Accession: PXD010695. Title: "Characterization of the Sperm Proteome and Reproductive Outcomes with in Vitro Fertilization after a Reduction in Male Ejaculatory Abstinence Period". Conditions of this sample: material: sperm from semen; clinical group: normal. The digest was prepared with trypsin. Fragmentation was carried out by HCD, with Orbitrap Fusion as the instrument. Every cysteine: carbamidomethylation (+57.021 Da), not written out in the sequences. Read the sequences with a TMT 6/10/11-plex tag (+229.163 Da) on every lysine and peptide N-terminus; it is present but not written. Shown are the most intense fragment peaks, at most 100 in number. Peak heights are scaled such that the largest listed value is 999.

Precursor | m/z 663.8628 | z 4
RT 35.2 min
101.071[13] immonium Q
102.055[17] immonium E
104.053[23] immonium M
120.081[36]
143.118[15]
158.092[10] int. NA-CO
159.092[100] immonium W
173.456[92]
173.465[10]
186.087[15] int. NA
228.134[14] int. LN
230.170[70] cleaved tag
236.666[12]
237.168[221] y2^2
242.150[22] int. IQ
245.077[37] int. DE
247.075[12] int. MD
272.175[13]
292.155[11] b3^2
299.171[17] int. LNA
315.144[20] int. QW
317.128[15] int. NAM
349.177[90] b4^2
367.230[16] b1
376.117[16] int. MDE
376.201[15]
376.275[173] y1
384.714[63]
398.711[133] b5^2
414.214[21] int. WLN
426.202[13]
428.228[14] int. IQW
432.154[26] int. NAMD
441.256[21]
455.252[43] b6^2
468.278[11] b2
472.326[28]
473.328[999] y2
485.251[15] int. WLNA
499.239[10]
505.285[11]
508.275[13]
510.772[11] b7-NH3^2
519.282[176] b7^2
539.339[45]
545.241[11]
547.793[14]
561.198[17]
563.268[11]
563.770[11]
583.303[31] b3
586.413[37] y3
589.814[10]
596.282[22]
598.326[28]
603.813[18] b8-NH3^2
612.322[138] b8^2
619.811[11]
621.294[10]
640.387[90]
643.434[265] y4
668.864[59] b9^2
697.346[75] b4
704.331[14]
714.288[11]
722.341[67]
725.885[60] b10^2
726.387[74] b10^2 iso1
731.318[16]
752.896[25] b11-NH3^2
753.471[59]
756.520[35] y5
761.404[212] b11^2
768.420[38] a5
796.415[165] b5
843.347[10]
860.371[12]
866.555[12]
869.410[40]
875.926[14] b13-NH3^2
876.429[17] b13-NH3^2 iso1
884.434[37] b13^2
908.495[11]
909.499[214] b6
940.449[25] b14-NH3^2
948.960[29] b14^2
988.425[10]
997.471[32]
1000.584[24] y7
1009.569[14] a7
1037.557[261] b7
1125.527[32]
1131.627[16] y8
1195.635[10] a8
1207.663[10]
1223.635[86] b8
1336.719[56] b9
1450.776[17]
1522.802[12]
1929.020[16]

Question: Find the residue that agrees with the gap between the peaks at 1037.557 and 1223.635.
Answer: The distance between the peaks is 186.078, which fits the residue mass of tryptophan (W), 186.079.

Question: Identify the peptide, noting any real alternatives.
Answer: HTDNVIQWLNAMDEIGLPK
ID confidence: 99%
Likely interfering peptide: MMETFQQLITYK/3 at m/z 664.36, with y2 = 539.339; b3 = 621.294; y3 = 640.387; b4 = 722.341; y4 = 753.471; y5 = 866.555; b5 = 869.410; b6 = 997.471; b7 = 1125.527